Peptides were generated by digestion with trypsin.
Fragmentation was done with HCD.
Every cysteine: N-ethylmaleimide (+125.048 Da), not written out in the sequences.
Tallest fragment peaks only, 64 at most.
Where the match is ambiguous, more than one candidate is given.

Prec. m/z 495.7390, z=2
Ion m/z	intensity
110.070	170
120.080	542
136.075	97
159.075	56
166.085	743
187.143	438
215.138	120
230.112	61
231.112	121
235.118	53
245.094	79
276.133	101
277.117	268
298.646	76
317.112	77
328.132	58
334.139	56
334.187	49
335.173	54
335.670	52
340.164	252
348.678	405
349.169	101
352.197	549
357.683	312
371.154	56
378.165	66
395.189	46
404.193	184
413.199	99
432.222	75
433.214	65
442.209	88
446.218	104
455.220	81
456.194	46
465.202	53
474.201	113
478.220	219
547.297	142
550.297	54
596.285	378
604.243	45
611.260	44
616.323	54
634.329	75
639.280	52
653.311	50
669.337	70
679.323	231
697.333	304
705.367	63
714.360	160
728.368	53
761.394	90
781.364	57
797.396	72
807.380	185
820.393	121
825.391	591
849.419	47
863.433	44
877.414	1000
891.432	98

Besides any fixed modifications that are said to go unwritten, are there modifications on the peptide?
Yes (oxidation on M5).

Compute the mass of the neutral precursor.
989.463 Da, which is the difference m/z − 1.00728 multiplied by 2.

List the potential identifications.
TLHPM[+15.9949]TQF [90%]

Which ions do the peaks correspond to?
110.070: H immonium
120.080: F immonium
166.085: y1
187.143: a2
215.138: b2
230.112: internal-TQ
235.118: internal-HP
245.094: internal-PM[+15.9949]
276.133: y2-H2O
277.117: y2-NH3
298.646: b5++
334.187: b3-H2O
340.164: b6-H2O++
349.169: b6++
352.197: b3
378.165: y3-NH3
395.189: y3
404.193: b7-H2O++
413.199: b7++
474.201: internal-PM[+15.9949]TQ
596.285: b5
639.280: y5
669.337: a6
679.323: b6-H2O
697.333: b6
761.394: b7-CH4SO
797.396: a7
807.380: b7-H2O
825.391: b7

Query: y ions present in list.
y1, y3 and y5.